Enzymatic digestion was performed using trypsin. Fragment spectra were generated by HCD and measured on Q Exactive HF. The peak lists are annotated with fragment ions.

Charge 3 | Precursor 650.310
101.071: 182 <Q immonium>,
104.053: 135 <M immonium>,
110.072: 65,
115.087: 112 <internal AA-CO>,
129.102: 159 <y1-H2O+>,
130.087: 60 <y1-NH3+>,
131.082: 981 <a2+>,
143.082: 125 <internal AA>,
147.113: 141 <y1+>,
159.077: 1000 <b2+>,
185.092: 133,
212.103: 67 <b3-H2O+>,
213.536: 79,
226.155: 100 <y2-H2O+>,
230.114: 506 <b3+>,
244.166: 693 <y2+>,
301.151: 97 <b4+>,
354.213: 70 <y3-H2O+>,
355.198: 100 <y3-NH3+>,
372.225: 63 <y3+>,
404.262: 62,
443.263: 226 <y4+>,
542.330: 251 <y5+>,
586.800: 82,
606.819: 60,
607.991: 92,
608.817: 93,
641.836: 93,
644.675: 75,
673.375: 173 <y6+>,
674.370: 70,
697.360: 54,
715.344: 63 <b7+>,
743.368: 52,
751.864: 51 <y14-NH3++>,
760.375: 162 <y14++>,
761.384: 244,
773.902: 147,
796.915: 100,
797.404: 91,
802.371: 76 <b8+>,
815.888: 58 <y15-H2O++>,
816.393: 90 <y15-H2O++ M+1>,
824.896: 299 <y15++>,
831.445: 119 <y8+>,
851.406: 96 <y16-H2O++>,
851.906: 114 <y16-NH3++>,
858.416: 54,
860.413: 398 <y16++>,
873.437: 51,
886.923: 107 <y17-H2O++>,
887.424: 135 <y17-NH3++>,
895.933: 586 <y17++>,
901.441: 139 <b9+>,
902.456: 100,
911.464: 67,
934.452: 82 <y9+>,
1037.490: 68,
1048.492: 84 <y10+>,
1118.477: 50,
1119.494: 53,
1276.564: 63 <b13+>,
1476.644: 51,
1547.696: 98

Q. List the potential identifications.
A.
  SAAAEERSVNCGTMVAQPK	90%

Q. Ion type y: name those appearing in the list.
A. y1, y2, y3, y4, y5, y6, y8, y9, y10, y14, y15, y16 and y17.

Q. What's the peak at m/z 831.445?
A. The peak at m/z 831.445 is the ion y8+, which here means the last 8 residues (GTMVAQPK), charge 1+.

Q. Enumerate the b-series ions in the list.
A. b2, b3, b4, b7, b8, b9 and b13.